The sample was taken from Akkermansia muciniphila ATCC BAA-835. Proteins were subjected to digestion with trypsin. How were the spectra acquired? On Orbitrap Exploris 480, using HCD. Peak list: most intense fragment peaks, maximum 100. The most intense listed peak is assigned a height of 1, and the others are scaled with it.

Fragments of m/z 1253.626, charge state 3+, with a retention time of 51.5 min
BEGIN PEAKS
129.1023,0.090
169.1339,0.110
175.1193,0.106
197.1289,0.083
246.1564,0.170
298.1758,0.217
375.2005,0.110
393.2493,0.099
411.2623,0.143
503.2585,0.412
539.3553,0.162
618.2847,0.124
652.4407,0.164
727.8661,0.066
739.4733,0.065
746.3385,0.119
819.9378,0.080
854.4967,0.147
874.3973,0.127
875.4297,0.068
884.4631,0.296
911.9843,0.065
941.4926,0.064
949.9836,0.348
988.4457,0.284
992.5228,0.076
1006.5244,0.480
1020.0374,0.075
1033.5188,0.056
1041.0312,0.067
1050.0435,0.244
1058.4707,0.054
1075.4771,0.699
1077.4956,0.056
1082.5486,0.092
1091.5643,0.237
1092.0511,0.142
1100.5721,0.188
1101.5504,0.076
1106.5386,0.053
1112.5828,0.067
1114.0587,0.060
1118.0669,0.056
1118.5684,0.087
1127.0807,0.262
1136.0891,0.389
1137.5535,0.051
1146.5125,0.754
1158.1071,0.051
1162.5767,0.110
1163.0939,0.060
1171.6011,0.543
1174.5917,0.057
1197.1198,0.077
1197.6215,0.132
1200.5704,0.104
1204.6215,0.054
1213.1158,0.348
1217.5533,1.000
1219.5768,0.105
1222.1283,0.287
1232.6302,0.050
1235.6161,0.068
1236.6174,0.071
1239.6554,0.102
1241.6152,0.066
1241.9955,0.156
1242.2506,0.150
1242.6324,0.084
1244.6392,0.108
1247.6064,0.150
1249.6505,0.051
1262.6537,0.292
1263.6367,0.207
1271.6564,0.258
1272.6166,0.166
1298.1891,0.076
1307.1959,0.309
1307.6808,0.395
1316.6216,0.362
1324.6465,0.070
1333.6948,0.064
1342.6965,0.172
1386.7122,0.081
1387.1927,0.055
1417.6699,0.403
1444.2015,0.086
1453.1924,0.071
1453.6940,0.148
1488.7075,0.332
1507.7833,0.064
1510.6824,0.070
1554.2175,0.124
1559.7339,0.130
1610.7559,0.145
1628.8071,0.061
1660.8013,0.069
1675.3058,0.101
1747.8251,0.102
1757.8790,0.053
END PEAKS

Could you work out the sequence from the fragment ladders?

Precursor record: m/z 1253.626 | charge 3+ | neutral mass 3757.856 Da.

The y-ion series, read from the C-terminus, with a start of 19.018 (water plus a proton):
y1 175.1193: +156.1015 = R
y2 246.1564: +71.0371 = A
y3 375.2005: +129.0441 = E
y? 503.2585: +128.0580 = a gap, perhaps Q, or A + G
y? 618.2847: +115.0262 = D
y? 746.3385: +128.0538 = Q
y? 874.3973: +128.0588 = Q
y? 988.4457: +114.0484 = N
y? 1075.4771: +87.0314 = S
y? 1146.5125: +71.0354 = A
y? 1217.5533: +71.0408 = A
y? 1316.6216: +99.0683 = V
y? 1417.6699: +101.0483 = T
y? 1488.7075: +71.0376 = A
y? 1559.7339: +71.0264 = A
y? 1660.8013: +101.0674 = T
y? 1747.8251: +87.0238 = S
Delta mass, final y ion to intact peptide (MH+): 2011.04 = residues left unassigned

b series read N-terminus first; origin at a proton (1.007):
b2 197.1289: +196.1216 = a gap, perhaps P + V
b3 298.1758: +101.0469 = T
b4 411.2623: +113.0865 = L/I
b5 539.3553: +128.0930 = K
b6 652.4407: +113.0854 = L/I
b7 739.4733: +87.0326 = S
b8 854.4967: +115.0234 = D
b10 1112.5828: +258.0861 = tentatively E + E

Given the precursor mass, the b ion at 1112.5828 and the y ion at 1747.8251 break bonds that are 899.46 apart: residues left unassigned

Combined: {196.1216}TLKLSD{258.0861}{899.46}STAATVAASNQQD{128.0580}EAR. These steps give only the mass of each gap. I and L are not distinguished.

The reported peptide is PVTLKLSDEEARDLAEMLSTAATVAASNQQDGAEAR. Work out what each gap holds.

PV weighs 196.121, for the gap of 196.1216.
EE weighs 258.085, for the gap of 258.0861.
ARDLAEML weighs 899.453, for the gap of 899.46.
GA weighs 128.059, for the gap of 128.0580.
The whole peptide comes to 3757.843 Da, against 3757.856 measured.

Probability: 99%
Fragment annotation:
y12	1217.55
y11	1146.51
y10	1075.48
b22++	1171.60
b18++	1006.52
y5	503.26
y14	1417.67
b21++	1136.09
y13	1316.62
b23-H2O++	1213.12
b17++	949.98
y15	1488.71
b16++	884.46
b24-H2O++	1262.65
b23++	1222.13
y9	988.45
b21-H2O++	1127.08
b24++	1271.66
b19++	1050.04
b20-H2O++	1091.56
b3	298.18
b20++	1100.57
b26++	1342.70
y2	246.16
b6	652.44
b5	539.36
y28++ isotope	1453.69
b8	854.50
y31++	1610.76
b4	411.26
b20-NH3++	1092.05
y16	1559.73
y8	874.40
y6	618.28
y30++	1554.22
y7	746.34
a2	169.13
y3	375.20
y1	175.12
y18	1747.83
b4-H2O	393.25
b2	197.13
b15++	819.94
y28++	1453.19
y17	1660.80
b19-H2O++	1041.03
b10	1112.58
b7	739.47
b26-H2O++	1333.69
b31++	1628.81
b22-NH3++	1163.09